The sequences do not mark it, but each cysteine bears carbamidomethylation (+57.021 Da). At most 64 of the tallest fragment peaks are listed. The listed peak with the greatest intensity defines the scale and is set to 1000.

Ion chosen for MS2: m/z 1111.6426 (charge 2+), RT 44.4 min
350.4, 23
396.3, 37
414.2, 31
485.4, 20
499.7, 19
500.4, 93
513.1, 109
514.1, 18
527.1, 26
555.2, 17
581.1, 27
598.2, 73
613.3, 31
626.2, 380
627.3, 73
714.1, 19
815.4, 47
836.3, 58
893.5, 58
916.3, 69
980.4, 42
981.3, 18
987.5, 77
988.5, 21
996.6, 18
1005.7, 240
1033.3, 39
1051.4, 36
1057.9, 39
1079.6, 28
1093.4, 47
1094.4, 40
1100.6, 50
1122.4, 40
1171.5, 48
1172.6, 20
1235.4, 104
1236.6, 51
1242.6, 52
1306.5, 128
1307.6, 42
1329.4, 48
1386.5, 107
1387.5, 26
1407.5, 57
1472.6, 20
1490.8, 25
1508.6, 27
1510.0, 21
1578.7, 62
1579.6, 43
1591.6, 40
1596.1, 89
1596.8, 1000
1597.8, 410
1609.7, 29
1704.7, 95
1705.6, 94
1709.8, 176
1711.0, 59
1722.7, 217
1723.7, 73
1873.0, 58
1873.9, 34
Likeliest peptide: VLHYLPLGSAALATTTLPLDR (very high, 99%)
Modifications: none | Elemental formula: C102H168N26O29 | Precursor mass error: +10.6 ppm | Explained intensity: 86% | Protein: Argininosuccinate lyase (argH, A0A2T5IPF2) | Organism: Trichococcus patagoniensis
Fragment assignments: [(513.1, "b4"), (514.1, "b4 M+1"), (598.2, "a5"), (613.3, "y5"), (626.2, "b5"), (627.3, "b5 M+1"), (815.4, "y7"), (836.3, "b7"), (893.5, "b8"), (916.3, "y8"), (980.4, "b9"), (981.3, "b9 M+1"), (987.5, "y9"), (988.5, "y9 M+1"), (1005.7, "y19^2"), (1033.3, "b10-H2O"), (1051.4, "b10"), (1100.6, "y10"), (1122.4, "b11"), (1171.5, "y11"), (1172.6, "y11 M+1"), (1235.4, "b12"), (1242.6, "y12"), (1306.5, "b13"), (1307.6, "b13 M+1"), (1329.4, "y13"), (1386.5, "y14"), (1387.5, "y14 M+1"), (1407.5, "b14"), (1490.8, "b15-H2O"), (1508.6, "b15"), (1578.7, "y16-H2O"), (1591.6, "b16-H2O"), (1596.8, "y16"), (1597.8, "y16 M+1"), (1609.7, "b16"), (1704.7, "b17-H2O"), (1705.6, "b17-H2O M+1"), (1709.8, "y17"), (1711.0, "y17 M+1"), (1722.7, "b17"), (1723.7, "b17 M+1"), (1873.0, "y18"), (1873.9, "y18 M+1")]

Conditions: The specimen is from Trichococcus patagoniensis. Experimental condition: strain: DSM 18806T; material: cells; treatment: growth at 0 °C; extract: French press lysate, in-gel tryptic digest; fraction: gel slice b. Digest: trypsin. Acquired on LTQ Orbitrap with CID. The fragment scans are low resolution (about ±0.5 m/z).